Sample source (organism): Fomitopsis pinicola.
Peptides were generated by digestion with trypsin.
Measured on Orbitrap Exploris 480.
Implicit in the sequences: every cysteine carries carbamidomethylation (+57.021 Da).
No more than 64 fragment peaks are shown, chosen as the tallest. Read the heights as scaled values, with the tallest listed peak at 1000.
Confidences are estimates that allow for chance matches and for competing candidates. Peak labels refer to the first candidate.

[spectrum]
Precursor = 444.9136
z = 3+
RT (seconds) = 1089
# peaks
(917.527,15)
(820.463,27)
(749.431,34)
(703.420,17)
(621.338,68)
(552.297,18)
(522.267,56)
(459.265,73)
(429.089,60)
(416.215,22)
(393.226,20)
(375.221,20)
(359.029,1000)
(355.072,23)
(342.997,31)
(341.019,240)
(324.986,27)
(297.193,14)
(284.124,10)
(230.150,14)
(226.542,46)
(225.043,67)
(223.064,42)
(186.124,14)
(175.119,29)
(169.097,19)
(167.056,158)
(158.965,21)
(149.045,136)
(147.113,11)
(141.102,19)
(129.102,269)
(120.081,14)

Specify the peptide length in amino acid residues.
12 residues in total.

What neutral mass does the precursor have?
1331.719 Da, where the mass equals 3 times (m/z − 1.00728).

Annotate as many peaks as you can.
175.119 (y1 +R); 393.226 (y3 +AF); 522.267 (y4 +E); 621.338 (y5 +V); 749.431 (y6 +K); 375.221 (y6 2+); 820.463 (y7 +A); 917.527 (y8 +P); 459.265 (y8 2+); 552.297 (y10 2+ +AD); 230.150 (b2 +TK); 416.215 (b4 +AD); 120.081 (Imm-F)

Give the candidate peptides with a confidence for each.
TKADPAKVEAFR [very high, 99%]

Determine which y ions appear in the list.
y1, y3, y4, y5, y6, y7, y8 and y10.

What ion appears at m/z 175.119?
m/z 175.119 corresponds to y1, i.e. the last residue (R), charge 1+.

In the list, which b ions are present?
b2 and b4.

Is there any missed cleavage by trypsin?
The missed-cleavage count is 2, with no cut after K2 and K7.